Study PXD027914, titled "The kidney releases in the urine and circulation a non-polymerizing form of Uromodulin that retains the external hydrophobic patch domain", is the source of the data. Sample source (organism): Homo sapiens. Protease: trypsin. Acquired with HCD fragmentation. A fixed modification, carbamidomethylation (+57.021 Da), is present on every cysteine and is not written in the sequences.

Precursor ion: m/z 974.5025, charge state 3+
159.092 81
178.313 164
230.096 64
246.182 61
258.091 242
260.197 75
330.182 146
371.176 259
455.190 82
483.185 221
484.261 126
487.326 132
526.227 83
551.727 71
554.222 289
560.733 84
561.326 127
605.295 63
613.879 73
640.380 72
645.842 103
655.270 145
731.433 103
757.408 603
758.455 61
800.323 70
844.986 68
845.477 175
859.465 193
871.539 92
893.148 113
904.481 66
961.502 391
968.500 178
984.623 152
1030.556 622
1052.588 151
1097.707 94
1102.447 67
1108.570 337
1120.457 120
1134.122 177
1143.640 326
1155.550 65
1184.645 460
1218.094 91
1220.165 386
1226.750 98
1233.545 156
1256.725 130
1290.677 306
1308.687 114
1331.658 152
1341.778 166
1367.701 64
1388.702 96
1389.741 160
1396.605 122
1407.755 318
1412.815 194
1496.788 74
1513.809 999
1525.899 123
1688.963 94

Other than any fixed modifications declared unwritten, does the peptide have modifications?
Yes. What should be reported: deamidation on N1.

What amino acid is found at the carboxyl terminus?
The residue is lysine (K).

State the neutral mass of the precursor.
Using (m/z − 1.00728) × 3, the mass is 2920.486 Da.

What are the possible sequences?
N[Deamidated]ETHATYSNTLYLADEIIIRDLNIK (probable)

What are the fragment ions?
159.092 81 ?
178.313 164 ?
230.096 64 ?
246.182 61 ?
258.091 242 ?
260.197 75 y(2)
330.182 146 ?
371.176 259 ?
455.190 82 a(4)
483.185 221 b(4)
484.261 126 ?
487.326 132 y(4)
526.227 83 a(5)
551.727 71 b(10)-H2O(2+)
554.222 289 b(5)
560.733 84 b(10)(2+)
561.326 127 ?
605.295 63 ?
613.879 73 y(10)(2+)
640.380 72 ?
645.842 103 ?
655.270 145 b(6)
731.433 103 ?
757.408 603 ?
758.455 61 y(6)
800.323 70 b(7)-H2O
844.986 68 y(14)(2+)
845.477 175 ?
859.465 193 y(22)(3+)
871.539 92 y(7)
893.148 113 y(23)(3+)
904.481 66 ?
961.502 391 ?
968.500 178 p-H2O(3+)
984.623 152 y(8)
1030.556 622 ?
1052.588 151 y(18)(2+)
1097.707 94 y(9)
1102.447 67 b(10)-H2O
1108.570 337 ?
1120.457 120 b(10)
1134.122 177 y(19)(2+)
1143.640 326 ?
1155.550 65 ?
1184.645 460 y(20)(2+)
1218.094 91 b(21)(2+)
1220.165 386 y(21)(2+)
1226.750 98 y(10)
1233.545 156 b(11)
1256.725 130 ?
1290.677 306 ?
1308.687 114 ?
1331.658 152 b(23)(2+)
1341.778 166 y(11)
1367.701 64 ?
1388.702 96 ?
1389.741 160 ?
1396.605 122 b(12)
1407.755 318 ?
1412.815 194 y(12)
1496.788 74 ?
1513.809 999 ?
1525.899 123 y(13)
1688.963 94 y(14)